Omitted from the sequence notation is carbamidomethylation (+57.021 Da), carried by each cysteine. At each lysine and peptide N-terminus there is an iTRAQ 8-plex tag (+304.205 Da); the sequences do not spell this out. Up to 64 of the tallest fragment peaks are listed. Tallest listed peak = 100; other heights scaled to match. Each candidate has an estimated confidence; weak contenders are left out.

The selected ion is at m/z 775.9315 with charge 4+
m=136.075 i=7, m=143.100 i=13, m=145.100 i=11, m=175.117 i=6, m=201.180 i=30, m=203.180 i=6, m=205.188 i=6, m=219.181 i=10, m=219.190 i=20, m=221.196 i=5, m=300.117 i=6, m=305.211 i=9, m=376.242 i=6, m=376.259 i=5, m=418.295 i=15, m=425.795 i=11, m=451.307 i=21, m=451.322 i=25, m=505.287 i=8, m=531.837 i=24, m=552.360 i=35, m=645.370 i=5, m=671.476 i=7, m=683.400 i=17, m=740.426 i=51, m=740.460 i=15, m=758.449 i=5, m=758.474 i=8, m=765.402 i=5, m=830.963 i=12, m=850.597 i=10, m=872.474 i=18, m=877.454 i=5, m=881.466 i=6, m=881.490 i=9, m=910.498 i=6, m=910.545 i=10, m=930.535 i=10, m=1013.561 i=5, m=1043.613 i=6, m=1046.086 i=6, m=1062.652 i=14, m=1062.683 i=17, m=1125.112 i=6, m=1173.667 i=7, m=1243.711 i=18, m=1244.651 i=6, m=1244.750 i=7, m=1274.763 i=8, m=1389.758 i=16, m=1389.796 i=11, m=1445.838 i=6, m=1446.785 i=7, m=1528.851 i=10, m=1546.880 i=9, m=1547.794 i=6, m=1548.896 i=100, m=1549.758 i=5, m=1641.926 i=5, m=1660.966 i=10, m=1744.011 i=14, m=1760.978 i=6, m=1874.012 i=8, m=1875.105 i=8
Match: IKPDPDNGTITITDTGIGMTK
Assignment confidence: 0.99
Molecular formula: C114[13C]21H230N33[15N]3O43S | Error: -9.2 ppm | Explained intensity: 36% | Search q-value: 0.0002 | Order not shown by the fragments: P3-D4, P5-D6, N7-G8, I10-T11, I12-T15, G16-I17
Fragment assignments:
451.322: y1
552.360: y2
683.400: y3
740.426: y4
910.545: y6
418.295: b1
850.597: b2
425.795: b2^2
1062.683: b4
531.837: b4^2
1274.763: b6
1445.838: b8
1546.880: b9
1760.978: b11
1528.851: b9-18
1641.926: b10-18
872.474: b11-17^2
305.211: cleaved tag

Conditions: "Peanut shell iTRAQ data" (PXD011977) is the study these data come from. Derived from Arachis hypogaea. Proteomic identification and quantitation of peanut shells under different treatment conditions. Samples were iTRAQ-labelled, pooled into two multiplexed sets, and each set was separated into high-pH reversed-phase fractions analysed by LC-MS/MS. iTRAQ-labelled peptides pooled, fractionated by high-pH (pH 9.8) reversed-phase HPLC on a Prominence system, fractions analysed on a TripleTOF 5600. Sample conditions: run type: fraction series; material: shell; extract: high-pH reversed-phase peptide fraction; itraq channels: mixed treatment conditions. Proteins were subjected to digestion with trypsin. Note that the instrument was TripleTOF 5600.